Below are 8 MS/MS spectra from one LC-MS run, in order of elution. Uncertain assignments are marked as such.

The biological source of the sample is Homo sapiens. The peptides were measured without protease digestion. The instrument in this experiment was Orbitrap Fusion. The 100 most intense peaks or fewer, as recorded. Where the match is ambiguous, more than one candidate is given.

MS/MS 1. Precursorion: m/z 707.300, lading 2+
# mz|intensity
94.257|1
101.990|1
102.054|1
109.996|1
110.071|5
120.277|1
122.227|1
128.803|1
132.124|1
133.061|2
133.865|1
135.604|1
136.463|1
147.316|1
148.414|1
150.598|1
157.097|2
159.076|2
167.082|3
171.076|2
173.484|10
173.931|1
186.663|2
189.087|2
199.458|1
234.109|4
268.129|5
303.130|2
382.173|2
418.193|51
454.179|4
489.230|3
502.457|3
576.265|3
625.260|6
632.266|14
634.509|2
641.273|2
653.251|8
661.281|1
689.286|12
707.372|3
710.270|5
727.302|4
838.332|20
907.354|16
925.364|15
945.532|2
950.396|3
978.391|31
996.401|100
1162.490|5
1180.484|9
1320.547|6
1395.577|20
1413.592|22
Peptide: (pyro)-QSESTHGQSAPSTGG - 98%
Residues whose order the peaks leave open: Q1-H6, P11-S12
Assigned peaks:
133.061	y2
234.109	y3
418.193	y5
489.230	y6
576.265	y7
653.251	b6
710.270	b7
838.332	b8
925.364	b9
996.401	b10
1180.484	b12
641.273	b13++
303.130	y4-H2O
907.354	b9-H2O
454.179	b9-H2O++
978.391	b10-H2O
632.266	b13-H2O++
1320.547	b14-H2O
171.076	a2
625.260	a6
1413.592	prec
159.076	internal-SA
189.087	internal-ST
102.054	imm(E)
110.071	imm(H)

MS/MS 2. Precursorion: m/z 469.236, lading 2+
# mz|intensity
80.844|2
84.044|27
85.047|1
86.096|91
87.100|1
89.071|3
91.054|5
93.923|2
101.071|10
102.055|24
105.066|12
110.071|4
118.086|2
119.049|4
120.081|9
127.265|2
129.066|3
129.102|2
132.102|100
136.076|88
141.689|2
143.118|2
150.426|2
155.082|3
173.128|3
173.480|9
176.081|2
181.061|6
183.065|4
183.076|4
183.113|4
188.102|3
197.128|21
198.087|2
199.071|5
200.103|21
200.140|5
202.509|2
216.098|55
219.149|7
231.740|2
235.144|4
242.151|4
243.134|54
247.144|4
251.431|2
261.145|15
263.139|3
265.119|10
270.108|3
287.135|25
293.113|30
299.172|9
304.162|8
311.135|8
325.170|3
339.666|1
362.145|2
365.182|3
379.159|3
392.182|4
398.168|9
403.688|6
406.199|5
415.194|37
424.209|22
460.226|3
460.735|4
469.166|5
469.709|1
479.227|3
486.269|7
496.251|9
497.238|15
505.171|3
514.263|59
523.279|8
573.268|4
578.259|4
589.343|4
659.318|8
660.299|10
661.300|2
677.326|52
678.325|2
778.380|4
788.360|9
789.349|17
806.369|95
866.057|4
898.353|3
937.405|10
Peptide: SQAQVYEL - 95%
Residues whose order the peaks leave open: S1-Q2
Assigned peaks:
132.102	y1
261.145	y2
424.209	y3
523.279	y4
216.098	b2
287.135	b3
415.194	b4
514.263	b5
677.326	b6
806.369	b7
243.134	y2-H2O
406.199	y3-H2O
198.087	b2-H2O
199.071	b2-NH3
270.108	b3-NH3
398.168	b4-NH3
496.251	b5-H2O
497.238	b5-NH3
659.318	b6-H2O
660.299	b6-NH3
788.360	b7-H2O
789.349	b7-NH3
188.102	a2
486.269	a5
460.226	prec-H2O++
200.103	internal-QA
235.144	internal-VY-CO
263.139	internal-VY
265.119	internal-YE-CO
293.113	internal-YE
299.172	internal-AQV
392.182	internal-VYE
84.044	imm(E-H2O)
86.096	imm(L/I)
101.071	imm(Q)
102.055	imm(E)
136.076	imm(Y)
85.047	imm(E-H2O) isotope
87.100	imm(L/I) isotope
661.300	b6-NH3 isotope
678.325	b6 isotope

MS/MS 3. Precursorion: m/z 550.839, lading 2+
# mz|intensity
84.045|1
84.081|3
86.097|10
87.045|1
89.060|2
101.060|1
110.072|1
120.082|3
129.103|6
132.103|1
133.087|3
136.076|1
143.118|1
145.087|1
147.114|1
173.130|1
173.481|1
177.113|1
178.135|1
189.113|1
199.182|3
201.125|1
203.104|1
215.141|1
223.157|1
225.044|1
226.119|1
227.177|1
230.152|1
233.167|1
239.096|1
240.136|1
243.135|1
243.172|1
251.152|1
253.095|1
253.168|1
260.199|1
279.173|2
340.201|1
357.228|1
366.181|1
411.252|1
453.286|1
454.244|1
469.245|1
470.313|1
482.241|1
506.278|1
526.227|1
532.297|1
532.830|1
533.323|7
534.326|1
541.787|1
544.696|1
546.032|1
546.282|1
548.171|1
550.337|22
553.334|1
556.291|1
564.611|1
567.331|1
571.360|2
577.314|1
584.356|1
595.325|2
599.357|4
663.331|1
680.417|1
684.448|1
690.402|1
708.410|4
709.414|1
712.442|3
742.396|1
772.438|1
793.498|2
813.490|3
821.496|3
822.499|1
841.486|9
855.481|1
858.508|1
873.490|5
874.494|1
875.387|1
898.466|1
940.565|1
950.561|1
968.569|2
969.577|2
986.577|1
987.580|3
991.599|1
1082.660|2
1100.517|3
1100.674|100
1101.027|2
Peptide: SLRLELEKL - 65% / something else - 35%
Assigned peaks:
132.103	y1
260.199	y2
201.125	b2
357.228	b3
470.313	b4
599.357	b5
712.442	b6
841.486	b7
969.577	b8
243.172	y2-NH3
340.201	b3-NH3
453.286	b4-NH3
173.130	a2
571.360	a5
1100.674	prec
84.045	imm(E-H2O)
84.081	imm(K-NH3)
86.097	imm(L/I)

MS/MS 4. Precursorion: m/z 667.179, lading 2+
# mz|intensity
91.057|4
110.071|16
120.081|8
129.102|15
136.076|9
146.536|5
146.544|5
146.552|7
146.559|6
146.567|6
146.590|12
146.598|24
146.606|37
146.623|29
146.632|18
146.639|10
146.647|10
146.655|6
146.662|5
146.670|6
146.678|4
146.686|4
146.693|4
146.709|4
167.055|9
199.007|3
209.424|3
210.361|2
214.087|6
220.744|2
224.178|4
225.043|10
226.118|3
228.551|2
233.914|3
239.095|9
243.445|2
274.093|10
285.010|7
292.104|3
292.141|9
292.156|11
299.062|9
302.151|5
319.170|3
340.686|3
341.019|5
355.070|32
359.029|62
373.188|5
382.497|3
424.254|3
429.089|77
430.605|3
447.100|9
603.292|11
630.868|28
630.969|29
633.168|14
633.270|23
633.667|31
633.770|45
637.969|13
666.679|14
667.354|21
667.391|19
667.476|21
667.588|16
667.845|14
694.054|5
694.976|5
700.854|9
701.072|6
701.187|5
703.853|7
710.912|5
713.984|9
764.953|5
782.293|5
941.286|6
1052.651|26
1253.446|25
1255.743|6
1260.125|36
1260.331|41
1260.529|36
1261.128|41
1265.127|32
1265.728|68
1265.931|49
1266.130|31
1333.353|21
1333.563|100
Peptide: unknown

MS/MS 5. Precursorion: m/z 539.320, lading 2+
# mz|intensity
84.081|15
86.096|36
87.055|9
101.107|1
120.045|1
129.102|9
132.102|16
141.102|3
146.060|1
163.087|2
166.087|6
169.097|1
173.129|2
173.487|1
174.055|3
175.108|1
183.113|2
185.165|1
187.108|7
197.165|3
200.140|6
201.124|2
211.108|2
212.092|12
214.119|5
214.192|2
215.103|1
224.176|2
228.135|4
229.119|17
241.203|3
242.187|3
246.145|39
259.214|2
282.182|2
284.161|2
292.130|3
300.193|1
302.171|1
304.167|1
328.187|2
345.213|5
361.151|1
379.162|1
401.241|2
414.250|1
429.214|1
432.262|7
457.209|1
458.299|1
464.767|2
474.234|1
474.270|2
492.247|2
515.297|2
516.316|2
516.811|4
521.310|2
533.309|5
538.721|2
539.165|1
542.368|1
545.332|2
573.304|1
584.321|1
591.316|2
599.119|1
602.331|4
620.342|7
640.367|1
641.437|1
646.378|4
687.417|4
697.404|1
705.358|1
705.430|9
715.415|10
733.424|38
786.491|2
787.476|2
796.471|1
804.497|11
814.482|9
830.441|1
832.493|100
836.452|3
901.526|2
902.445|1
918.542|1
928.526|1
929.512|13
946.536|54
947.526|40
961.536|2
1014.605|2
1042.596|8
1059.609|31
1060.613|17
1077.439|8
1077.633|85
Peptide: unassigned

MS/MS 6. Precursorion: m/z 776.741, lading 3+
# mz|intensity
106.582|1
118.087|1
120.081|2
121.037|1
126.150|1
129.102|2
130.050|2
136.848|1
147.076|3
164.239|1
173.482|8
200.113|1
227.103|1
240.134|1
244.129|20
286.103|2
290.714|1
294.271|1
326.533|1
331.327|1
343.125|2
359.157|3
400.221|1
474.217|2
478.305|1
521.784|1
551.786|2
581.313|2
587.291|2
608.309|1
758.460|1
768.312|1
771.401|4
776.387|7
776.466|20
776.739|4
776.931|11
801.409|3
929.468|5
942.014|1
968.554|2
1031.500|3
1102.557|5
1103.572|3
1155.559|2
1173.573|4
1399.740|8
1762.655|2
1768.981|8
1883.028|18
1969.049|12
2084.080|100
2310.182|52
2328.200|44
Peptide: (ac)-SSSGLNSEKVAALIQKLNSDPQ - 99%
Residues whose order the peaks leave open: S2-L5, N6-V10, K16-L17
Assigned peaks:
147.076	y1
244.129	y2
359.157	y3
801.409	y7
929.468	y8
521.784	y9++
130.050	b1
474.217	b5
1031.500	b10
1173.573	b12
587.291	b12++
1399.740	b14
1768.981	b17
1883.028	b18
942.014	b18++
227.103	y2-NH3
286.103	b3-H2O
343.125	b4-H2O
1155.559	b12-H2O
776.739	prec+++
2328.200	prec

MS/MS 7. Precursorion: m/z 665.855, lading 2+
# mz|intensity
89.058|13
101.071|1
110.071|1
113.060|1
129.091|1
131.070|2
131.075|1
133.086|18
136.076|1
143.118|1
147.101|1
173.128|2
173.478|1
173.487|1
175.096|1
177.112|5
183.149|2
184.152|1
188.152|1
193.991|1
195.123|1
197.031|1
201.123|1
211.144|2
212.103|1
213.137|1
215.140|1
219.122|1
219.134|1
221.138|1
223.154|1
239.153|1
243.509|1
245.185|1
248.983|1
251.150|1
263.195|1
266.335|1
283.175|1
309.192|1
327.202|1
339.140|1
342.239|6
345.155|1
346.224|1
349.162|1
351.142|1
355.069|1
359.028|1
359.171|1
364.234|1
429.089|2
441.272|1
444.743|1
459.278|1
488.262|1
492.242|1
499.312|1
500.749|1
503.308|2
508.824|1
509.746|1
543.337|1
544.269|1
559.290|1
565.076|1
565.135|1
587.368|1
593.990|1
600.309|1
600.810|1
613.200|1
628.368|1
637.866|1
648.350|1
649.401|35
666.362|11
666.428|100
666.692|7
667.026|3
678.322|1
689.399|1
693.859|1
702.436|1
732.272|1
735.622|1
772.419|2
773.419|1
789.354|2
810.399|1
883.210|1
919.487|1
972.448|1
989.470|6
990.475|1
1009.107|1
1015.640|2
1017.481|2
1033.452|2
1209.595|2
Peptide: SLPNFGSTGQPLI - 90%
Residues whose order the peaks leave open: S1-L2, P3-N4, G6-S7, T8-Q10
Assigned peaks:
245.185	y2
342.239	y3
628.368	y6
772.419	y8
919.487	y9
201.123	b2
559.290	b5
989.470	b10
972.448	b10-NH3
173.128	a2
101.071	imm(Q)
773.419	y8 isotope
990.475	b10 isotope

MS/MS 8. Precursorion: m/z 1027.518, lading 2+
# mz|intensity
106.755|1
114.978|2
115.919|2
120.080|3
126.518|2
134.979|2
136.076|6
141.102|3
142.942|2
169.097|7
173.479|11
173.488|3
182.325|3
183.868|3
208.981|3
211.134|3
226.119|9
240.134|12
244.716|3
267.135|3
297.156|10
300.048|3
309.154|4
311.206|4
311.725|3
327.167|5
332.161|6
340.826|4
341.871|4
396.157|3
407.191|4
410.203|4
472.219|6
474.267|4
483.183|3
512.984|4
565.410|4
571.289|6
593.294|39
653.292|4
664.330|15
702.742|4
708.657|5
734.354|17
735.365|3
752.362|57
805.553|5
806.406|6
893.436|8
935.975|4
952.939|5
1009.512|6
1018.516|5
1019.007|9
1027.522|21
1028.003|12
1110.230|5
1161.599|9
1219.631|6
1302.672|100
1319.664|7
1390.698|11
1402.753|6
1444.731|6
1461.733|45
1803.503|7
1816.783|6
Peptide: YSYPAAVPQALSAAAPAGTTF - 90%
Residues whose order the peaks leave open: Y1-A6, P8-L11, P16-T19, T20-F21
Assigned peaks:
267.135	y2
593.294	y6
664.330	y7
806.406	y9
893.436	y10
1302.672	y14
653.292	b6
752.362	b7
1161.599	b11
1319.664	b13
1390.698	b14
1461.733	b15
407.191	y4-H2O
396.157	b3-H2O
734.354	b7-H2O
1018.516	prec-H2O++
1019.007	prec-NH3++
1027.522	prec++
141.102	internal-PA-CO
169.097	internal-PA
226.119	internal-PQ
240.134	internal-PAA
297.156	internal-PQA
327.167	internal-PAGT
332.161	internal-YPA
120.080	imm(F)
136.076	imm(Y)